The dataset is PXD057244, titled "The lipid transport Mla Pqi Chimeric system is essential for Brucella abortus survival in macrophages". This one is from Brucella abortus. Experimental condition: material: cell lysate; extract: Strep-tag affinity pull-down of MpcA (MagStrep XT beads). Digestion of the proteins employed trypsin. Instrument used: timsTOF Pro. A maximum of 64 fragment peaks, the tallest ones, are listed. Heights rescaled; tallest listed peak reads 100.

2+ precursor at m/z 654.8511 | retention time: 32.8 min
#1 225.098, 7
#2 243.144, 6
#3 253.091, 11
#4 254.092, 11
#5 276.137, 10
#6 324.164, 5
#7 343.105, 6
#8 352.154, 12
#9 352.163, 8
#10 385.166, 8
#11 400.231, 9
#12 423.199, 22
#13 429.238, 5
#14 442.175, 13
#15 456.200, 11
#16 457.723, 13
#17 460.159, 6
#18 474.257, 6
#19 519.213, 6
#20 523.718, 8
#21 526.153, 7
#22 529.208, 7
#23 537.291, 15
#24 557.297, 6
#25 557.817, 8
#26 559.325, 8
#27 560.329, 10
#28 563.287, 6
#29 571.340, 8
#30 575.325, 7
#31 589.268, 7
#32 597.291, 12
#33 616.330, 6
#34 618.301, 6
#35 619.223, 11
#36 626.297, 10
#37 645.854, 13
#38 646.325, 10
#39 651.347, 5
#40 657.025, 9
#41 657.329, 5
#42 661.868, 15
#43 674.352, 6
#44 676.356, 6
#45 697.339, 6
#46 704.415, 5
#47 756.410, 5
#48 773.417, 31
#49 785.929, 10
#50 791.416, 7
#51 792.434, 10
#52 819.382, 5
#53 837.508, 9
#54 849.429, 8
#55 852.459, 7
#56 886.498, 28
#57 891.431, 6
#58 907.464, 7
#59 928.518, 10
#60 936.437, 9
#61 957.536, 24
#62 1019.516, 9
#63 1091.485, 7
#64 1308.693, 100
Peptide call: DHVAIVDAIEAR
Posterior probability: 99%
Lower-ranked matches: none
PTMs: none
Molecular formula: C56H93N17O19
Monoisotopic mass: 1307.6834 Da
Protein match: Transcriptional regulator, GntR family (BruAb2_0791, Q577J9)
Protein positions: 198-209
Protein's organism: Brucella abortus
Residues the ladder does not order: D1-H2, A8-R12
Peak annotations:
559.325: y5
674.352: y6 +D
773.417: y7 +V
886.498: y8 +I
957.536: y9 +A
253.091: b2 +DH
352.163: b3 +V
423.199: b4 +A
657.329: y6-NH3
225.098: a2
324.164: a3
645.854: parent-H2O++
646.325: parent-NH3++
1308.693: parent